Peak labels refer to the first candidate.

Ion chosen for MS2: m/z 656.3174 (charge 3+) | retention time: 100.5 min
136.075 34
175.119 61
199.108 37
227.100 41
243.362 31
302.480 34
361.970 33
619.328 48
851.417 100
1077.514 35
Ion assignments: 175.119 y1 +R | 619.328 y5 | 851.417 y7 +TM | 1077.514 y9 +PE | 199.108 b2 +TP | 136.075 immonium Y
Proposed sequence: TPYGIGLGMPETMEMALR, probability 90%
Calculated mass: 1965.9362 Da | Precursor mass error: -3.0 ppm | Explained intensity: 69% | Bonds covered: 5 of 17 | Observed mass: 1965.930 Da | Residues the ladder does not order: T1-P2, Y3-M9, P10-E11, T12-M13, E14-L17

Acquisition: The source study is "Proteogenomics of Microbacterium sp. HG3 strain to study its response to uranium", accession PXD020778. Species sampled: Microbacterium sp. Experimental condition: strain: HG3. Proteolysis: trypsin. MS used: Q Exactive HF.